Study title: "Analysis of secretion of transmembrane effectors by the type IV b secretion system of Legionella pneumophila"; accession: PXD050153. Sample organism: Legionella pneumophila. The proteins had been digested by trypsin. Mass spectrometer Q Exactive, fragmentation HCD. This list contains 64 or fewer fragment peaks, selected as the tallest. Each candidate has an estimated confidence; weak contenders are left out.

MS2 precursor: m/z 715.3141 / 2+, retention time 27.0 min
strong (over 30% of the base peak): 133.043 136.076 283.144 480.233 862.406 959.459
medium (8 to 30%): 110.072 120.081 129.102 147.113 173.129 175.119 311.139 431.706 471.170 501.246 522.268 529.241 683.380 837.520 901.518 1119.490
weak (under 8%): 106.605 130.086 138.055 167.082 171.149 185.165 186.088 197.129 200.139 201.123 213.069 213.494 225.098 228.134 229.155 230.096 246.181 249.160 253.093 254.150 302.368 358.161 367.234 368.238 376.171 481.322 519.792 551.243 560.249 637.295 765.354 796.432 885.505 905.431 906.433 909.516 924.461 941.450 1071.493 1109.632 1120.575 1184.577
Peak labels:
* 175.119 = y1
* 522.268 = y4
* 637.295 = y5
* 765.354 = y6
* 862.406 = y7
* 431.706 = y7(2+)
* 959.459 = y8
* 480.233 = y8(2+)
* 1119.490 = y9
* 560.249 = y9(2+)
* 311.139 = b2
* 471.170 = b3
* 941.450 = y8-H2O
* 551.243 = y9-H2O(2+)
* 283.144 = a2
* 120.081 = immonium F
* 133.043 = immonium C(cam)
* 136.076 = immonium Y
Sequence: FYC(+57.02)PPQDAFER (prob. 0.99)
Modified residues: carbamidomethylation on C3
Elemental formula: C65H88N16O19S
Calculated mass: 1428.6132 Da
Matched intensity: 59%
Bond coverage: 7 of 10
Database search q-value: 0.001
Neutral mass: 1428.614 Da
Order taken from the database: F1-Y2, A8-E10